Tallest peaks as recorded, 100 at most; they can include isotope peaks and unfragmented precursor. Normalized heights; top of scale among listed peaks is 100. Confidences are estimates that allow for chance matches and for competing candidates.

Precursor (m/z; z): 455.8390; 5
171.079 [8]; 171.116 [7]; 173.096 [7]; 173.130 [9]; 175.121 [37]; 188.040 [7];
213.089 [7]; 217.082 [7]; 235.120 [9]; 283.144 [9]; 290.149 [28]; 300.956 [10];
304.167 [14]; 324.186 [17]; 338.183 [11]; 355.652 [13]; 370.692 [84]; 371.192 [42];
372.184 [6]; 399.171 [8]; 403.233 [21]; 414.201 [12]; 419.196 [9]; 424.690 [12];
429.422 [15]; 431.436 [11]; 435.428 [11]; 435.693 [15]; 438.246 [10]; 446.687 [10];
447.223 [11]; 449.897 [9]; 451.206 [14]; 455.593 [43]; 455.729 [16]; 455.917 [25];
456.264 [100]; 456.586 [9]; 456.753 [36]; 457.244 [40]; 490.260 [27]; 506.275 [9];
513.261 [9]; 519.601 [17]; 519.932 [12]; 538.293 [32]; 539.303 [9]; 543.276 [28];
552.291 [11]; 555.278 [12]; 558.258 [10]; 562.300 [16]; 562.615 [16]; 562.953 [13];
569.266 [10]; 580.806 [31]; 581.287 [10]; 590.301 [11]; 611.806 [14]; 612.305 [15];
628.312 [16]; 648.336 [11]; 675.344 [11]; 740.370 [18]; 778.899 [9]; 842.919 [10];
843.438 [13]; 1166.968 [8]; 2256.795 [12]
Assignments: y1 (175.121); y2 (290.149); b5++ (338.183); int. PHH (372.184); y3 (403.233); y4 (490.260); b13+++ (519.601); b13+++ M+1 (519.932); b4 (538.293); b14+++ (543.276); y6 (648.336); b5 (675.344); b13++ (778.899); b15++ (842.919)
Call: FRPHHPEERPTTAAGTSLDR
P(correct): 0.90
Other contenders: nothing close
PTMs: none
Elemental formula: C97H151N33O31
Calculated monoisotopic mass: 2274.1254 Da
Bond coverage: 9 of 19
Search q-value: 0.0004
From protein: Glypican-4 (GPC4, O75487)
Residues: 365-384
Species: Homo sapiens
Precursor neutral mass: 2274.159 Da
Order not fixed by the main ion series: F1-H4, P6-A13

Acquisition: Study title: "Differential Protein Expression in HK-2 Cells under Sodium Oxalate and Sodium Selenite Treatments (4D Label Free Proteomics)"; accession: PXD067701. Sample species: Homo sapiens. Sample details: strain: HK-2; material: cells. The digest was prepared with trypsin. Run on Q Exactive, fragmented with HCD.